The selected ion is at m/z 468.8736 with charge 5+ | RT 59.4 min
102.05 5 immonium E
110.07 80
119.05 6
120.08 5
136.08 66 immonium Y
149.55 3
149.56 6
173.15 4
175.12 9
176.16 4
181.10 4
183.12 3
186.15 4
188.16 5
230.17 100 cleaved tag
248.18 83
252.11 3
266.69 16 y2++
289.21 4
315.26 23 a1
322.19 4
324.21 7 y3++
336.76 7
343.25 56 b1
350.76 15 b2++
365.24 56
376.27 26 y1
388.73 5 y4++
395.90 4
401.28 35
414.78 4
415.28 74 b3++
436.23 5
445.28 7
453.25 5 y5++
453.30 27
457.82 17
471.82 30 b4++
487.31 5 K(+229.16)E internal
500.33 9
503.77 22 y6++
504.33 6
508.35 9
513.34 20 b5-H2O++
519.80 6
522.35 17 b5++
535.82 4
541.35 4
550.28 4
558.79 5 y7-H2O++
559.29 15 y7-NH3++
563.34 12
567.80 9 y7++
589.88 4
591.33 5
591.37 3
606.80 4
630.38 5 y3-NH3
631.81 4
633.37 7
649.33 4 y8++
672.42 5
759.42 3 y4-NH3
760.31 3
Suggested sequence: (+229.16)-IK(+229.16)ELTYQTEEDRK(+229.16)
Confidence: confident, 99%
Alternatives: nothing close
Modifications: a TMT 6/10/11-plex tag on the N-terminus, a TMT 6/10/11-plex tag on K2 and a TMT 6/10/11-plex tag on K13
Calculated mass: 2339.3305 Da
Explained intensity: 52%
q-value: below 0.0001
Neutral mass: 2339.332 Da

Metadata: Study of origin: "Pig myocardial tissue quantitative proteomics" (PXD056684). Source organism: Sus scrofa domesticus. Recorded for this sample: strain: Large White; material: myocardial tissue. Enzyme used for proteolysis: trypsin. Fragmentation by HCD; spectra measured on Orbitrap Fusion.